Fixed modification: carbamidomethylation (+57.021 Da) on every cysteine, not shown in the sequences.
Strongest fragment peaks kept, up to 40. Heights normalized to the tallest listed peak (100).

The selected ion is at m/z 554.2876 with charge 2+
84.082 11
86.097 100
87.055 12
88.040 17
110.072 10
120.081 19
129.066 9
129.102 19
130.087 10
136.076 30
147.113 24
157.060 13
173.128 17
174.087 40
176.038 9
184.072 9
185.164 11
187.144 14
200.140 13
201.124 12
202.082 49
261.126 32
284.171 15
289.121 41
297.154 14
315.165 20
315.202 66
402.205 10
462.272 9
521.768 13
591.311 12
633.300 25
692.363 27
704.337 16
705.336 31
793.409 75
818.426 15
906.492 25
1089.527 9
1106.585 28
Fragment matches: nothing assigned
Matches: not identified
Observed mass: 1106.561 Da

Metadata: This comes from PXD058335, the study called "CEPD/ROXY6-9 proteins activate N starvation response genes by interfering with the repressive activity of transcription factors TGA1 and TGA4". The sample under study is from Arabidopsis thaliana. Recorded for this sample: strain: Col-0; material: root; treatment: biotin 150 µM, 1 h; extract: streptavidin pull-down of biotinylated proteins. The peptides result from digestion with trypsin. Analysis was carried out on Q Exactive HF. Fragment m/z values are singly charged equivalents where a charge could be assigned, and as recorded otherwise.